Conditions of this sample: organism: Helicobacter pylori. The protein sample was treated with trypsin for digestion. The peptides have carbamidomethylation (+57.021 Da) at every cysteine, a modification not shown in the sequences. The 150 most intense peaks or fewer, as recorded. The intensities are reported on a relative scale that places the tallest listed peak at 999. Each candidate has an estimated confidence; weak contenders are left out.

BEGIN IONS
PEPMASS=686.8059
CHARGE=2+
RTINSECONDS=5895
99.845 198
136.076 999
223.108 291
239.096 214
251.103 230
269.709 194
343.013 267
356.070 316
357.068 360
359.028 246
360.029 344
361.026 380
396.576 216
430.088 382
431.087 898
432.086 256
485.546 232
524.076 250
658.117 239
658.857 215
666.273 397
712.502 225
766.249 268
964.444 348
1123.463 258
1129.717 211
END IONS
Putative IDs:
- YSGTGGAIM[+15.9949]QEDK, 90%
PTMs: oxidation on M9; Formula: C56H89N15O23S; Monoisotopic mass: 1371.5976 Da; Precursor mass error: -0.3 ppm; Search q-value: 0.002; Protein match: Bifunctional protein GlmU (glmU, A0AAE7PNB7); Protein's organism: Helicobacter pylori; Precursor neutral mass: 1371.597 Da; Order taken from the database: Y1-S2, G3-T4, G5-I8, M9-K13
Peak assignments: 666.273 -> y5, 964.444 -> y9, 251.103 -> b2 +YS, 223.108 -> a2, 136.076 -> immonium Y